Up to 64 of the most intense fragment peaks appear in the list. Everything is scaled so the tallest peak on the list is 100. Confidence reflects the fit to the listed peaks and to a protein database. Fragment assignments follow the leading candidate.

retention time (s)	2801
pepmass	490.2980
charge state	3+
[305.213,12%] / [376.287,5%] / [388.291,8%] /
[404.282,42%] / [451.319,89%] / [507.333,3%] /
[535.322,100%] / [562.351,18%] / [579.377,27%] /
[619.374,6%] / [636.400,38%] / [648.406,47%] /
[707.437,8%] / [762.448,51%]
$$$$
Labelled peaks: 305.213 = cleaved tag, 376.287 = a1, 404.282 = b1, 451.319 = y1, 535.322 = b2, 562.351 = y2-NH3, 579.377 = y2, 619.374 = y3-NH3, 636.400 = y3, 648.406 = b3, 707.437 = y4, 762.448 = b4
Possible peptides:
* [TMTpro]-VMLNAGQK[TMTpro] (0.99)
Formula: C52[13C]14H115N13[15N]4O17S
Calculated mass: 1467.8729 Da
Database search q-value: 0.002
Protein match: Tensin-1 (TNS1, Q9HBL0)
Position in protein: 1831-1838
Neutral mass: 1467.872 Da
Stretches of unproven order: none

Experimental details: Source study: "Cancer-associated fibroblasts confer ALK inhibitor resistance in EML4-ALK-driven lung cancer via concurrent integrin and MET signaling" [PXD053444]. Material from Homo sapiens was analysed. Peptides were generated by digestion with trypsin. The measurements were made on Q Exactive.